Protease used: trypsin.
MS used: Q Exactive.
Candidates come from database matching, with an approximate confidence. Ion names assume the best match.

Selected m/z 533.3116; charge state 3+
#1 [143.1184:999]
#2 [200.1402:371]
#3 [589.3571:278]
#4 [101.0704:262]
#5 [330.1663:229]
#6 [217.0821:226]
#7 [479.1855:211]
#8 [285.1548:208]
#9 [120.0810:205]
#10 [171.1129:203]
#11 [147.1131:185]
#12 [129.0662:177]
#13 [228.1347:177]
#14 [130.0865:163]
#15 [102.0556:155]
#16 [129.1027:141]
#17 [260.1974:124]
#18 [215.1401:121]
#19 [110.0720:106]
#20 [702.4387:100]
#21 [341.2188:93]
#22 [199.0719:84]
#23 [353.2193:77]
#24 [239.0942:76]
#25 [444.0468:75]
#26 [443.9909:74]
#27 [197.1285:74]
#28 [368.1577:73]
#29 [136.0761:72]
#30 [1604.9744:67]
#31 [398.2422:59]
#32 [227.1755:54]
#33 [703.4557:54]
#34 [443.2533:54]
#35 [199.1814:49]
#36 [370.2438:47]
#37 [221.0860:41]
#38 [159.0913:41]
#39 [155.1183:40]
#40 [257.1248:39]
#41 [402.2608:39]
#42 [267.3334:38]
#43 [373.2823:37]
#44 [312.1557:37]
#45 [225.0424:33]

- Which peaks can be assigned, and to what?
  [(143.1184, "a2"), (589.3571, "y5"), (101.0704, "immonium Q"), (330.1663, "int ISE"), (285.1548, "b3"), (171.1129, "b2"), (147.1131, "y1"), (130.0865, "y1-NH3"), (102.0556, "immonium E"), (129.1027, "y1-H2O"), (260.1974, "y2"), (702.4387, "y6"), (341.2188, "int INL"), (398.2422, "b4"), (443.2533, "int ISEI"), (370.2438, "a4"), (373.2823, "y3"), (312.1557, "int ISE-H2O")]

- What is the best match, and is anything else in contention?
  #1 GINLLEQQISEIIK, 99%

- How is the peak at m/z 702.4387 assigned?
  m/z 702.4387 is assigned as y6, that is, the last 6 residues (ISEIIK), charge 1+.